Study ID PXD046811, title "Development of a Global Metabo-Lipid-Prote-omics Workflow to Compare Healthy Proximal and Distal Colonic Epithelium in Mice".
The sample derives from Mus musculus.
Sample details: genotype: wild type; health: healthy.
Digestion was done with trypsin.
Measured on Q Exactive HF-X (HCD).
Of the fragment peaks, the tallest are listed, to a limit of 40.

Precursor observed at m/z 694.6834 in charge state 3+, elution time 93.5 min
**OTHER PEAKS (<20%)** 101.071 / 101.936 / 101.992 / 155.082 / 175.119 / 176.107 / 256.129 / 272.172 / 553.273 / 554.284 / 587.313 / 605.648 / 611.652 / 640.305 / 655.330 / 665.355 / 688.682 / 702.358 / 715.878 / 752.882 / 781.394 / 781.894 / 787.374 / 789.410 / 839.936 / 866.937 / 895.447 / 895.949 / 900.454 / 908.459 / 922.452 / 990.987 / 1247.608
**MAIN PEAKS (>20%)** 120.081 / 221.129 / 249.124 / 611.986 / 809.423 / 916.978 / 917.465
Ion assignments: 175.119 = y1, 553.273 = y4, 640.305 = y5, 787.374 = y6, 900.454 = y7, 1247.608 = y10, 702.358 = y11 2+, 752.882 = y12 2+, 809.423 = y13 2+, 866.937 = y14 2+, 917.465 = y15 2+, 990.987 = y16 2+, 249.124 = b2, 908.459 = y15-H2O 2+, 221.129 = a2, 688.682 = parent-H2O 3+, 120.081 = imm F
Best match: TFTDLTRPYSIFSYNTR (99%)
Chemical formula: C95H140N24O29
Monoisotopic mass: 2081.0218 Da
Explained intensity: 68%
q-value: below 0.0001
Protein's organism: Mus musculus
Measured neutral mass: 2081.028 Da
Order not fixed by the main ion series: P8-S10, Y14-T16